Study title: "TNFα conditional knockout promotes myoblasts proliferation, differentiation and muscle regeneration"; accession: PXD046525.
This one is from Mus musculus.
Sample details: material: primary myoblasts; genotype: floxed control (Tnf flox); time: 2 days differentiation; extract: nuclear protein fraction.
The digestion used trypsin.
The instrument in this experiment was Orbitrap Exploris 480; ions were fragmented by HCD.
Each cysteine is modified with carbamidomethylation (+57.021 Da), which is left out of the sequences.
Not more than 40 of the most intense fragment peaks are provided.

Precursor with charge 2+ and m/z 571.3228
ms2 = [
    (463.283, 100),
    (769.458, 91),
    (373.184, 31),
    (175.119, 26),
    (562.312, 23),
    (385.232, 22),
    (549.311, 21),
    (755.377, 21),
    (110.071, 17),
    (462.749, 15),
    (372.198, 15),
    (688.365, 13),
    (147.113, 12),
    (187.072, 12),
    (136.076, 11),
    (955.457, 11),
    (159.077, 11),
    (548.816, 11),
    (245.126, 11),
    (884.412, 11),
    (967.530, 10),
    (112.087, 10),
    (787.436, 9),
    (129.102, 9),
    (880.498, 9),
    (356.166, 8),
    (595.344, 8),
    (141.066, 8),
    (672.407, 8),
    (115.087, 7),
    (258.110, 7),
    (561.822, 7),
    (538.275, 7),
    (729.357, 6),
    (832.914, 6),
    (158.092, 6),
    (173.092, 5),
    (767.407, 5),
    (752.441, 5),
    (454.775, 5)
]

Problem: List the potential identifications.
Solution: TN[Deamidated]RPPLSLSR (prob. 0.99)

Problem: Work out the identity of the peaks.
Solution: 112.087 (R-NH3 immonium); 158.092 (y1-NH3); 175.119 (y1); 245.126 (y2-NH3); 373.184 (b3); 385.232 (y7++); 454.775 (y8-NH3++); 463.283 (y8++); 562.312 (precursor-H2O++); 595.344 (int(PPLSLS)); 672.407 (y6); 767.407 (b7); 769.458 (y7); 880.498 (b8); 967.530 (b9)

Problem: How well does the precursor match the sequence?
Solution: From the calculated m/z, 571.3198, an error of +5.2 ppm follows.

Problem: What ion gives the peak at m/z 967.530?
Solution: The signal at m/z 967.530 corresponds to b9, namely the first 9 residues (TNRPPLSLS), charge 1+.